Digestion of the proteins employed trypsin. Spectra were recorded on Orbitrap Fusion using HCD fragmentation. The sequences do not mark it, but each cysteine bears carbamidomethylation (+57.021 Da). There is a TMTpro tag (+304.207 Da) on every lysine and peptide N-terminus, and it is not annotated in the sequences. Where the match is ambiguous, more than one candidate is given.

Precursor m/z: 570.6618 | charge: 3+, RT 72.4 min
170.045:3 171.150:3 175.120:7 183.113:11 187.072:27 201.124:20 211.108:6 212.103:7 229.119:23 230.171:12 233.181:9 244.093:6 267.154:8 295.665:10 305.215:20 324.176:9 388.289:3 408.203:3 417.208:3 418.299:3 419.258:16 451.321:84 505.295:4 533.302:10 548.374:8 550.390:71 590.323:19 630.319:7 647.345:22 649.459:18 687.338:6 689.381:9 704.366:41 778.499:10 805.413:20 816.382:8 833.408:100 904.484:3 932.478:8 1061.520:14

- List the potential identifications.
  NNGGGEVEVVK
Conf.: 99%

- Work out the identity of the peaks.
  833.408 = b6, 451.321 = y1, 550.390 = y2, 704.366 = b5, 187.072 = internal GE, 229.119 = internal EV, 647.345 = b4, 305.215 = tag ion, 201.124 = internal EV-CO, 805.413 = a6, 590.323 = b3, 649.459 = y3, 419.258 = b1, 1061.520 = b8, 533.302 = b2, 778.499 = y4, 816.382 = b6-NH3, 932.478 = b7, 630.319 = b4-NH3, 211.108 = internal EV-H2O, 244.093 = internal GGE, 687.338 = b5-NH3, 904.484 = a7

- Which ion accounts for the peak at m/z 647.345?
  Identity of m/z 647.345: b4 - the first 4 residues (NNGG), charge 1+.

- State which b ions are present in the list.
  b1, b2, b3, b4, b5, b6, b7 and b8.

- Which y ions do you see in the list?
  y1, y2, y3 and y4.